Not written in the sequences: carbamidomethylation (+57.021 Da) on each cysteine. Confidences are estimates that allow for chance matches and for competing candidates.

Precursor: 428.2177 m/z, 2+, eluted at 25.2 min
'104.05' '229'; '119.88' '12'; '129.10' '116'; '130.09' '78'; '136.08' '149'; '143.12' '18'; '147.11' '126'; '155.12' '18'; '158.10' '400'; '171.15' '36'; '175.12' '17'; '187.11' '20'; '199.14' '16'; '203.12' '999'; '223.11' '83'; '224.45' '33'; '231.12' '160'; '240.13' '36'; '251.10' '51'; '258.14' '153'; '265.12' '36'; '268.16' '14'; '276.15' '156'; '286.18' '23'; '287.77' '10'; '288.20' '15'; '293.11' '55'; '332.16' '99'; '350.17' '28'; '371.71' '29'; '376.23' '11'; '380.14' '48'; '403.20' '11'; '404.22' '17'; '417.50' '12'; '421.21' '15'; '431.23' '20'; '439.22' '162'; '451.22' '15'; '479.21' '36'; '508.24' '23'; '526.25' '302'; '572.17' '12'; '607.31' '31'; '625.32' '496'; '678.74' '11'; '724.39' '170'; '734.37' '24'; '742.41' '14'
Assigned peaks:
- 147.11: y1 +K
- 276.15: y2 +E
- 439.22: y3 +Y
- 526.25: y4 +S
- 625.32: y5 +V
- 724.39: y6 +V
- 231.12: b2 +MV
- 129.10: y1-H2O
- 130.09: y1-NH3
- 258.14: y2-H2O
- 421.21: y3-H2O
- 508.24: y4-H2O
- 607.31: y5-H2O
- 203.12: a2
- 171.15: internal-VV-CO
- 187.11: internal-VS
- 199.14: internal-VV
- 223.11: internal-SY-CO
- 251.10: internal-SY
- 265.12: internal-YE-CO
- 268.16: internal-VVS-H2O
- 286.18: internal-VVS
- 293.11: internal-YE
- 332.16: internal-VSY-H2O
- 350.17: internal-VSY
- 380.14: internal-SYE
- 479.21: internal-VSYE
- 104.05: imm(M)
- 136.08: imm(Y)
What it could be:
1. MVVSYEK | 99%
Modifications: none
Calculated monoisotopic mass: 854.4208 Da
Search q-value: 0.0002
Protein match: Magnesium-protoporphyrin IX monomethyl ester [oxidative] cyclase, chloroplastic (CRD1, Q9M591)
Stretches of unproven order: none

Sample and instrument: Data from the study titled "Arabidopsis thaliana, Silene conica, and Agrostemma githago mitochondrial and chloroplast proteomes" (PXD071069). Digested with trypsin. MS instrument: Q Exactive HF | fragmentation: HCD.